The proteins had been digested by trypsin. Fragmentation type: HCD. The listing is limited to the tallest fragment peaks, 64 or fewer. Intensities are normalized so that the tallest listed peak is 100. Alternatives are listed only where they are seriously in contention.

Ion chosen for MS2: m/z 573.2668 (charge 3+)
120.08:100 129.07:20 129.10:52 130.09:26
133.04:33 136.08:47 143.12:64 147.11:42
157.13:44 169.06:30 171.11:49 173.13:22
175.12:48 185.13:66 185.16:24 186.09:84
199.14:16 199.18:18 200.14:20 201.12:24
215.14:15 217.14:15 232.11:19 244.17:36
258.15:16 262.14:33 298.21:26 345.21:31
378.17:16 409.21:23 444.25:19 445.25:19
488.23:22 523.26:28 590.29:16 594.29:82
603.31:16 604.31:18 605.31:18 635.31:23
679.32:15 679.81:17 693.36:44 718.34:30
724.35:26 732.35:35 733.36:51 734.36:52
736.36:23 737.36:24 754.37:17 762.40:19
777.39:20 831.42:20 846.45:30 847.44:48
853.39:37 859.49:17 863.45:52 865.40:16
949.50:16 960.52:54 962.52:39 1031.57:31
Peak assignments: 147.11 -> y(1) +K | 262.14 -> y(2) +D | 409.21 -> y(3) +F | 523.26 -> y(4) +N | 594.29 -> y(5) +A | 693.36 -> y(6) +V | 853.39 -> y(7) +C[Carbamidomethyl] | 258.15 -> b(2) +KE | 488.23 -> b(4) +ET | 635.31 -> b(5) +F | 736.36 -> b(6) +T | 865.40 -> b(7) +E | 129.10 -> y(1)-H2O | 130.09 -> y(1)-NH3 | 718.34 -> b(6)-H2O | 378.17 -> int ETF | 120.08 -> immonium F | 133.04 -> immonium C(cam)
Assignment: KEETFTEC[Carbamidomethyl]VANFDK
Confidence: 0.99
Close rivals: -
Modifications: carbamidomethylation on C8 | Chemical formula: C74H112N18O27S | Monoisotopic mass: 1716.7665 Da | Precursor error: +7.0 ppm | Explained intensity: 31% | Cleavages seen: 11 of 13 | Neutral mass: 1716.779 Da